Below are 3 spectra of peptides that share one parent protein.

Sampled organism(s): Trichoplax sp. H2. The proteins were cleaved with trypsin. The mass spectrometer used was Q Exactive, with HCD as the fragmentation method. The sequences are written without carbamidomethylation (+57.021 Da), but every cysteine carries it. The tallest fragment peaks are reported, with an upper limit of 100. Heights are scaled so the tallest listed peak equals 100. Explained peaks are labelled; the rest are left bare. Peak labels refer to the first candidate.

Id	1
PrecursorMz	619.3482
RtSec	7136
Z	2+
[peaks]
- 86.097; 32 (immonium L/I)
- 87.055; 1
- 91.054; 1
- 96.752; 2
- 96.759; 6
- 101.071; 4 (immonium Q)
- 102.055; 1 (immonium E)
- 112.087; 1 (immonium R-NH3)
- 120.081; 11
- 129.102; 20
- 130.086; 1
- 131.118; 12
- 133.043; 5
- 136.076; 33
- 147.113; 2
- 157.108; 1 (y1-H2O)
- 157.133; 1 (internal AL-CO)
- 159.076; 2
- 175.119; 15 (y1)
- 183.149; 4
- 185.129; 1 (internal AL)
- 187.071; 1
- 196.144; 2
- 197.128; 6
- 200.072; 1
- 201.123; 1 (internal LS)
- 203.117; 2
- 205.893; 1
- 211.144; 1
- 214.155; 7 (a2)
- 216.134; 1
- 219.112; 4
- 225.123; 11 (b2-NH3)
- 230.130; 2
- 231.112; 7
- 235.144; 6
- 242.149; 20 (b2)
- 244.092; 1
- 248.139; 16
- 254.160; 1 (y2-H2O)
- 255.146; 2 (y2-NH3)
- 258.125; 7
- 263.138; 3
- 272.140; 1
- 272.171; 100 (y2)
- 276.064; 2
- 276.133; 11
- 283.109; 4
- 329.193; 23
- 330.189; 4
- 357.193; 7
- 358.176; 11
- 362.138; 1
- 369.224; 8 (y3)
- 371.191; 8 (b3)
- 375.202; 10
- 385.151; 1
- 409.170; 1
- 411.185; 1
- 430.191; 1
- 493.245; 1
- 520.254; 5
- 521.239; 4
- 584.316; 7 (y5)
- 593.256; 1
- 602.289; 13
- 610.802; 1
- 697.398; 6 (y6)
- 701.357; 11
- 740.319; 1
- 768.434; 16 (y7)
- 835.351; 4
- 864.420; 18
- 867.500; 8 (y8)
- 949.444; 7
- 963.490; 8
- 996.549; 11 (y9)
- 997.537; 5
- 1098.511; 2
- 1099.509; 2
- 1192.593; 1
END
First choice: LQEVALSQPPR (prob. 99%)
Likely also present: QFVYVSQDPR [z=2] - 276.133 b2, 375.202 b3, 602.289 y5, 701.357 y6, 864.420 y7, 963.490 y8

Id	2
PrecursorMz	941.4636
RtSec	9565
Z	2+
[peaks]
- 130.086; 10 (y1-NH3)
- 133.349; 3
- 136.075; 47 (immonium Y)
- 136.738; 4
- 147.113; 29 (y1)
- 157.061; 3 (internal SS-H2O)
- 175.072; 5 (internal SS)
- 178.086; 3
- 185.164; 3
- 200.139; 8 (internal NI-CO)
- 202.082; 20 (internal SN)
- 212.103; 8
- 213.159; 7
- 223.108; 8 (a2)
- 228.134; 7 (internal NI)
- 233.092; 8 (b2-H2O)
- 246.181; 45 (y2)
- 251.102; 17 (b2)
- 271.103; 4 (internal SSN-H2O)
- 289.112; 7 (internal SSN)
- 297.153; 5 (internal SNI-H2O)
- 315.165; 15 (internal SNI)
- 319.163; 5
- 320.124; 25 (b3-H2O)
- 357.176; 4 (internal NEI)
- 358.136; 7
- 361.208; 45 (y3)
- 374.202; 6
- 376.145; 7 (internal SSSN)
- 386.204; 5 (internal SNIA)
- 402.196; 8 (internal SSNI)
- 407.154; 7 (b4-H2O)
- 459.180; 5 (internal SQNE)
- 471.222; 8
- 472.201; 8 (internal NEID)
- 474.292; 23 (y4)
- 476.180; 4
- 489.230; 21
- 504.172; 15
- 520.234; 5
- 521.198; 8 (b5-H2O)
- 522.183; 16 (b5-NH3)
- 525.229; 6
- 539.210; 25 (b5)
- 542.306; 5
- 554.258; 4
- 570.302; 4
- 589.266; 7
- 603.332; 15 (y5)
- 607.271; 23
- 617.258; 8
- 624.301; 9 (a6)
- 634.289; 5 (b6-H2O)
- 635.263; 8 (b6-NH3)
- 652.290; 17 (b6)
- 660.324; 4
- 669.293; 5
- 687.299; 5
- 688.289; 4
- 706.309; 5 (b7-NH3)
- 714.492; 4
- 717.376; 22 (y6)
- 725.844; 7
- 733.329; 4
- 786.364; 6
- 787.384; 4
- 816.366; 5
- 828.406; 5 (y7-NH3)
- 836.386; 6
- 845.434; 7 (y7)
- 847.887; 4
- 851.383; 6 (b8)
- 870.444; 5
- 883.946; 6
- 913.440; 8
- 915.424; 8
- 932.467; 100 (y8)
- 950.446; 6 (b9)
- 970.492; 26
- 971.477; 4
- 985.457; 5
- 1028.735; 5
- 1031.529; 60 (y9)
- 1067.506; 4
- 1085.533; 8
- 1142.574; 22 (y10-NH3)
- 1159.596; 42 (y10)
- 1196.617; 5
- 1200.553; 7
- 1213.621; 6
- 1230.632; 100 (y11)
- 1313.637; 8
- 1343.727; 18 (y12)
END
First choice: YSSSNIAQVSQNEIDVK (prob. 99%)

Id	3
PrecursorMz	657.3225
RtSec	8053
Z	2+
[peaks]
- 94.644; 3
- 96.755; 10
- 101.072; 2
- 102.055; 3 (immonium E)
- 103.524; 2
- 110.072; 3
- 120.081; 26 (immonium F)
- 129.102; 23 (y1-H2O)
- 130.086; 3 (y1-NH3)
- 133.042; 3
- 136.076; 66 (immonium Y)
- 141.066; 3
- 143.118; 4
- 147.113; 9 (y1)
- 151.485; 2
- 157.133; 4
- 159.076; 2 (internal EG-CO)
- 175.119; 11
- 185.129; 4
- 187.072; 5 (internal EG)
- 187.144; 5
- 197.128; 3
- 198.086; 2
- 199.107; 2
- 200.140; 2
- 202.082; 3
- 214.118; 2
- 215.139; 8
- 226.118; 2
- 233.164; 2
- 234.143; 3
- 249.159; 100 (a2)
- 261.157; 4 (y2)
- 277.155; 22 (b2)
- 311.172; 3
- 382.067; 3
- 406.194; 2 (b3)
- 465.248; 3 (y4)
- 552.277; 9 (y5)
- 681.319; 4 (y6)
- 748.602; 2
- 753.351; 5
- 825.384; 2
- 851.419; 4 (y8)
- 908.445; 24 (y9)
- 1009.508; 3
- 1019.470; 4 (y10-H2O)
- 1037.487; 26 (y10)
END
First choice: YIEGGIESGFNK (prob. 99%)

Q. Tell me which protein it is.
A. HP domain-containing protein (TRIADDRAFT_29447, B3S5C6, Trichoplax adhaerens).

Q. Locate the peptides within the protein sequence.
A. YIEGGIESGFNK (113-124), YSSSNIAQVSQNEIDVK (352-368), LQEVALSQPPR (598-608).

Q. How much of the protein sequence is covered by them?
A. covered=40; length=798 residues; coverage=5%